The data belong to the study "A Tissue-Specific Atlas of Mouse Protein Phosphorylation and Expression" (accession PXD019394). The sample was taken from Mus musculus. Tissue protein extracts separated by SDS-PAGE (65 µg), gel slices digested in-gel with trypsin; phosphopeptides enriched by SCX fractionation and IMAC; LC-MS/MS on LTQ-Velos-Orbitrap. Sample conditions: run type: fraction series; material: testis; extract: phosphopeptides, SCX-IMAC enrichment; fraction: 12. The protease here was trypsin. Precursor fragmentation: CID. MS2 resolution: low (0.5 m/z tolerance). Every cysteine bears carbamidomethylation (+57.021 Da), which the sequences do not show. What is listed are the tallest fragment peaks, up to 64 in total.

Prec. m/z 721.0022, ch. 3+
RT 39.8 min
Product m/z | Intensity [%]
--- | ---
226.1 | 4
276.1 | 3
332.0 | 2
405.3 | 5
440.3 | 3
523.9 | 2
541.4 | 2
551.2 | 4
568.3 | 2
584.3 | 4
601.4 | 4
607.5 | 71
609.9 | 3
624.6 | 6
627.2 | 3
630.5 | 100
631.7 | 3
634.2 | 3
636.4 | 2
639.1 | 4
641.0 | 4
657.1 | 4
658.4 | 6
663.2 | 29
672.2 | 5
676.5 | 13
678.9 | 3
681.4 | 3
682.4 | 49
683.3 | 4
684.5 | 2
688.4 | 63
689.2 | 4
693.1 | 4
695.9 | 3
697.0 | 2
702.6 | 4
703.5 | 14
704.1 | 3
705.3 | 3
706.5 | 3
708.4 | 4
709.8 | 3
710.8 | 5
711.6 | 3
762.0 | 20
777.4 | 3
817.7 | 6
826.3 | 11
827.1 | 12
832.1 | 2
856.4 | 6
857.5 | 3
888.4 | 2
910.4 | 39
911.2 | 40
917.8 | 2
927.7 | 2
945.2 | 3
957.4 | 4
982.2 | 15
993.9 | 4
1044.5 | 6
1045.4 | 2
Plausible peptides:
#1 SSS(+79.97)PAELELKDDLQQAHGR (65%)
#2 S(+79.97)SSPAELELKDDLQQAHGR (25%)
#3 SS(+79.97)SPAELELKDDLQQAHGR (10%)
Positional isomers that this scan does not fully resolve.
Protein match: Ral GTPase-activating protein subunit alpha-2 (Ralgapa2, A3KGS3); Position in protein: 818-836; Protein's organism: Mus musculus; Precursor neutral mass: 2159.985 Da
Labelled peaks for the leading candidate:
m/z 440.3: y4
m/z 568.3: y5 +Q
m/z 584.3: y10^2
m/z 641.0: y11^2 +L
m/z 762.0: y13^2 +LE
m/z 826.3: y14^2 +E
m/z 910.4: y16^2 +PA
m/z 607.5: y16^3
m/z 676.5: b12^2
m/z 630.5: b18-H3PO4^3 or y17-H3PO4^3
m/z 663.2: y17^3 or b18^3
m/z 688.4: precursor-H3PO4^3